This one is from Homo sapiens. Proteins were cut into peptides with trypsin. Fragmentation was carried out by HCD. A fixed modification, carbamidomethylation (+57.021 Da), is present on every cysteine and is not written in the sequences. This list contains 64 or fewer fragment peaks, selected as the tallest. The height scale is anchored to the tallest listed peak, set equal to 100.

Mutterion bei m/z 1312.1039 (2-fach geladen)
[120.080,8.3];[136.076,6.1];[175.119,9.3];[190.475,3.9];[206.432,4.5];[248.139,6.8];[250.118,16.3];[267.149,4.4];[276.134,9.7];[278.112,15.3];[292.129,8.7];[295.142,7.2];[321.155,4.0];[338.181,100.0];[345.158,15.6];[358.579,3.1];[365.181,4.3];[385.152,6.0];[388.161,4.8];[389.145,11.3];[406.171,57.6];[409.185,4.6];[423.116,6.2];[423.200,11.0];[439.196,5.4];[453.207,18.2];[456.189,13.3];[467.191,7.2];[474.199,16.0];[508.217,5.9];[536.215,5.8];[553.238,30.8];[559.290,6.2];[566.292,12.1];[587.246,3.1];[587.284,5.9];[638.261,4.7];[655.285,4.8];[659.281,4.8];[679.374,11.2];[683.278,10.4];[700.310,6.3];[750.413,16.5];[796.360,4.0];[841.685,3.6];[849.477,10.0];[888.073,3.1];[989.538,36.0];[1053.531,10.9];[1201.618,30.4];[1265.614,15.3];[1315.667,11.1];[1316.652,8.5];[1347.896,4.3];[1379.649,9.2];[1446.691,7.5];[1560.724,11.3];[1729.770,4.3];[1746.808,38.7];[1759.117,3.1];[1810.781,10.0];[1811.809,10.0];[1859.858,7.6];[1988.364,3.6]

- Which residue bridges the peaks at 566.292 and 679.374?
  gap=113.082; residue=leucine or isoleucine (L/I); residue mass=113.084

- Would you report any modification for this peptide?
  Yes. Modification list: oxidation on M15.

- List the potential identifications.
  NYQFFIGENMNPDGM[+15.9949]VALLDYR (very strong)

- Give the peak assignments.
  y1 = 175.119, y2 = 338.181, y3 = 453.207, y4 = 566.292, y5 = 679.374, y6 = 750.413, y7 = 849.477, y9 = 1053.531, y11 = 1265.614, y12 = 1379.649, y16 = 1810.781, b2 = 278.112, b3 = 406.171, b4 = 553.238, b5 = 700.310, y2-NH3 = 321.155, y9-CH4SO = 989.538, y11-CH4SO = 1201.618, y12-CH4SO = 1315.667, y13-CH4SO = 1446.691, y16-CH4SO = 1746.808, b3-H2O = 388.161, b3-NH3 = 389.145, b4-NH3 = 536.215, b5-NH3 = 683.278, b6-NH3 = 796.360, a2 = 250.118, internal QF-CO = 248.139, internal FF-CO = 267.149, internal QF = 276.134, internal YQ = 292.129, internal FF = 295.142, internal QFF = 423.200, internal YQF = 439.196, internal PDGM[+15.9949]VA = 587.246, imm(F) = 120.080, imm(Y) = 136.076

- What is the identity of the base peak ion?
  m/z: 338.181 | Ion: y2 | Description: the last 2 residues (YR), charge 1+